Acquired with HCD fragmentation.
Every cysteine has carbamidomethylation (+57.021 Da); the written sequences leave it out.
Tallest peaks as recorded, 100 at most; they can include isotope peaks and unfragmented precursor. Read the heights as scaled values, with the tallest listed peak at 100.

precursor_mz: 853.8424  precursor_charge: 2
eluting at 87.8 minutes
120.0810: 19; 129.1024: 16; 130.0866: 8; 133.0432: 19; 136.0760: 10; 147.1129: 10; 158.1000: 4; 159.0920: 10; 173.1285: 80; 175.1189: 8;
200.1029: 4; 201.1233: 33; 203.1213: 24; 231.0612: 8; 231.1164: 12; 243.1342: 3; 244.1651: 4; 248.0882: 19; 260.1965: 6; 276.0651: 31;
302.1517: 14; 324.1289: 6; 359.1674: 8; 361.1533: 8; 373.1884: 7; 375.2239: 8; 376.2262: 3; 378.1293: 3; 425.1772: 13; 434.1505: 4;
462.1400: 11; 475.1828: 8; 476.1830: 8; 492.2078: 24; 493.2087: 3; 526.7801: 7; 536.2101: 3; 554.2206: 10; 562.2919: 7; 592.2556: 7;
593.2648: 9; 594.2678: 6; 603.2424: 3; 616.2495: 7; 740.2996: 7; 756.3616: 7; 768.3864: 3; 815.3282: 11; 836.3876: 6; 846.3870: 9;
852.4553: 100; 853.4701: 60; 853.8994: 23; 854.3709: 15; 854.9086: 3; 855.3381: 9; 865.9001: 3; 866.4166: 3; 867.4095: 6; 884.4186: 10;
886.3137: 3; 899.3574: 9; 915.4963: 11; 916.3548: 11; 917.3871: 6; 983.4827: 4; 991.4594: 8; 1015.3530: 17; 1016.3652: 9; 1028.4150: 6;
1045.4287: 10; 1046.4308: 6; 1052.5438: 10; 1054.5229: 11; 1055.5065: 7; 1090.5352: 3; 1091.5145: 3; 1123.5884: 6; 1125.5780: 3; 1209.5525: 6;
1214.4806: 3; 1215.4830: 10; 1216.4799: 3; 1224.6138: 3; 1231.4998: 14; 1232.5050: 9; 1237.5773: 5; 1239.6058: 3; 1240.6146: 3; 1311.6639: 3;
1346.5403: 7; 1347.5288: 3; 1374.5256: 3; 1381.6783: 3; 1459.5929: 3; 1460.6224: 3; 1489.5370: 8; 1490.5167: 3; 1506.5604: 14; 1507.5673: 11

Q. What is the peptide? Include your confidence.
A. TVCDWETGHEPFND (confidence 99%)

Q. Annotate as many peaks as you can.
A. immonium F = 120.0810, immonium C(cam) = 133.0432, immonium W = 159.0920, a2 = 173.1285, b2 = 201.1233, y2-NH3 = 231.0612, y2 = 248.0882, internal CD = 276.0651, internal GHE = 324.1289, b3 = 361.1533, y3-NH3 = 378.1293, internal ETGH = 425.1772, internal CDW = 462.1400, y4-NH3 = 475.1828, y4 = 492.2078, y4+i = 493.2087, y5-H2O = 603.2424, y10²⁺ = 616.2495, y6-H2O = 740.2996, y7 = 815.3282, y8-NH3 = 899.3574, y9-NH3 = 1028.4150, y9 = 1045.4287, y9+i = 1046.4308, y10-NH3 = 1214.4806, b10 = 1215.4830, b10+i = 1216.4799, y10 = 1231.4998, y10+i = 1232.5050, y11 = 1346.5403, b12 = 1459.5929, y12-NH3 = 1489.5370, y12 = 1506.5604, y12+i = 1507.5673

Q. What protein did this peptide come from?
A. Cytoplasmic FMR1-interacting protein 1 (CYFIP1, Q7L576), residues 517 to 530.

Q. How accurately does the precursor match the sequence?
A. m/z calculated: 853.8412. Resulting error: +1.4 ppm.